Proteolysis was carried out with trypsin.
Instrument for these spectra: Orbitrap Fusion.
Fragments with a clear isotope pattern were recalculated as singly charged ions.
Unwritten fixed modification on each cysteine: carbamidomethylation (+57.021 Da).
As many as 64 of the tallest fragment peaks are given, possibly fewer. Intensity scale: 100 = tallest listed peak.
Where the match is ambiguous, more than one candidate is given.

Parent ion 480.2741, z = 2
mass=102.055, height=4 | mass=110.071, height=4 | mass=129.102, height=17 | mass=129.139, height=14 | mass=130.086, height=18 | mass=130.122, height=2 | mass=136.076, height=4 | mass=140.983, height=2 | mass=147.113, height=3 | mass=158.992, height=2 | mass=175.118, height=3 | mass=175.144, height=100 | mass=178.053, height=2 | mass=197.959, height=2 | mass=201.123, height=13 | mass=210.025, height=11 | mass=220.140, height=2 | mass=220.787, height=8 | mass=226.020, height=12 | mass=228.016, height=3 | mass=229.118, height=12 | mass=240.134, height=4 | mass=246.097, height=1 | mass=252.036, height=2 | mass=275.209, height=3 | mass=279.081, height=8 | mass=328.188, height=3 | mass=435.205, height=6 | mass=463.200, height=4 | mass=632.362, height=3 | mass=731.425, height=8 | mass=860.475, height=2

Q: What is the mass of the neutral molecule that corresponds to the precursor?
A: (m/z − 1.00728) × 2 = 958.534 Da.

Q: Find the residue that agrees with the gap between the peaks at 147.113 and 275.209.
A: The distance between the peaks is 128.096, which fits the residue mass of lysine (K), 128.095.

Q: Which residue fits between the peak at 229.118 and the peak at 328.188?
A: gap=99.070; residue=valine (V); residue mass=99.068

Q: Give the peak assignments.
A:
* 147.113 = y1 +K
* 275.209 = y2 +K
* 632.362 = y5 +LDE
* 731.425 = y6 +V
* 860.475 = y7 +E
* 229.118 = b2 +VE
* 328.188 = b3 +V
* 129.102 = y1-18
* 130.086 = y1-17
* 201.123 = a2
* 102.055 = imm(E)

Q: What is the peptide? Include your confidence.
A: VEVLDEKK
Match confidence: confident

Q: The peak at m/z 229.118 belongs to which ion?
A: The peak at m/z 229.118 belongs to b2, i.e. the first 2 residues (VE), charge 1+.

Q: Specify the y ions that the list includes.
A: y1, y2, y5, y6 and y7.